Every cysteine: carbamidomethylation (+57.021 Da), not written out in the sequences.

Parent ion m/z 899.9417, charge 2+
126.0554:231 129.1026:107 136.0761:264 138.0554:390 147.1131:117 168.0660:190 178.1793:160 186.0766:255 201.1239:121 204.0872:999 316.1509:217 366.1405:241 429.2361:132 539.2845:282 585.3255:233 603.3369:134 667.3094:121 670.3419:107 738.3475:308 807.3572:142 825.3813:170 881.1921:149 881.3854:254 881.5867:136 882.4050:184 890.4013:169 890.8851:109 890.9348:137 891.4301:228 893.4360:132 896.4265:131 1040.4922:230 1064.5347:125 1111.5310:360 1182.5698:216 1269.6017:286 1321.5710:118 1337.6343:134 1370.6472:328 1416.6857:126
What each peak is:
m/z 129.1026: y1-18
m/z 136.0761: immonium Y
m/z 147.1131: y1
m/z 201.1239: b2
m/z 316.1509: b3
m/z 429.2361: b4
m/z 539.2845: y4
m/z 670.3419: b7-18
m/z 890.9348: precursor-18^2+
m/z 891.4301: precursor-17^2+
m/z 1040.4922: y9
m/z 1111.5310: y10
m/z 1182.5698: y11
m/z 1269.6017: y12
m/z 1370.6472: y13
Best hit: SIDITSAADSEAVTYQK - 99%
PTMs: none; Precursor neutral mass: 1797.869 Da; Residues the ladder does not order: S1-I2, D9-V13, T14-Q16

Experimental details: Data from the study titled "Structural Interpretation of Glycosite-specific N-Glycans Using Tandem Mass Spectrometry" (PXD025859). The protease here was trypsin. Spectra from Orbitrap Fusion Lumos, fragmentation method HCD.